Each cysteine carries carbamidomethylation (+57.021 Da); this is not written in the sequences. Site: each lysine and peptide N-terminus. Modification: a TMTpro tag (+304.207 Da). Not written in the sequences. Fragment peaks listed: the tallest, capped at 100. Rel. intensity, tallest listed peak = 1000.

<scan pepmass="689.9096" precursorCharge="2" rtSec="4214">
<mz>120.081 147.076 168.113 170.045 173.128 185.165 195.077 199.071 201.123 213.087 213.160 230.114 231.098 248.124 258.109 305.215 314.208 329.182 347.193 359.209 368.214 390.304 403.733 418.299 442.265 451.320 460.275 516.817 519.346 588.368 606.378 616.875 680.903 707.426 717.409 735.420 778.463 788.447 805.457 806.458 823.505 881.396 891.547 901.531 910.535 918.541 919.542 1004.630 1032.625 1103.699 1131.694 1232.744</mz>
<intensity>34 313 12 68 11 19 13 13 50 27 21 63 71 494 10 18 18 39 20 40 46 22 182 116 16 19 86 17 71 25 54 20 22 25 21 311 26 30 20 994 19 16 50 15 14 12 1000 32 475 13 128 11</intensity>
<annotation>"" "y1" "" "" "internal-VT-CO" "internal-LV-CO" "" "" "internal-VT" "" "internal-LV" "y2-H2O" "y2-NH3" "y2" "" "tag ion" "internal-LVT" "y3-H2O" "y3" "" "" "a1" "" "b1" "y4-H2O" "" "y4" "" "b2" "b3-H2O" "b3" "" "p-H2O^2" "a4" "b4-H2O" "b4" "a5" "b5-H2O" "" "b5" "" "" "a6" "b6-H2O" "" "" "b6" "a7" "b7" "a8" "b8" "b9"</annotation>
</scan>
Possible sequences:
#1 ITSEALLVTQ: 99%
PTMs: only the fixed ones; Formula: C55[13C]7H108N12[15N]2O20; Matched intensity: 89%; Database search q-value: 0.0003; Protein: Cullin-associated NEDD8-dissociated protein 1 (Cand1, Q6ZQ38); Protein's organism: Mus musculus; Observed mass: 1377.805 Da; Residues the ladder does not order: none

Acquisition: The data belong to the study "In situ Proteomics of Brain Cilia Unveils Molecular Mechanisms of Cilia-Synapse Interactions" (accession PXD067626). organism=Mus musculus. Conditions of this sample: extract: streptavidin-enriched biotinylated proteins; fraction: fraction 5. The protease here was trypsin. MS2 fragmentation method: HCD.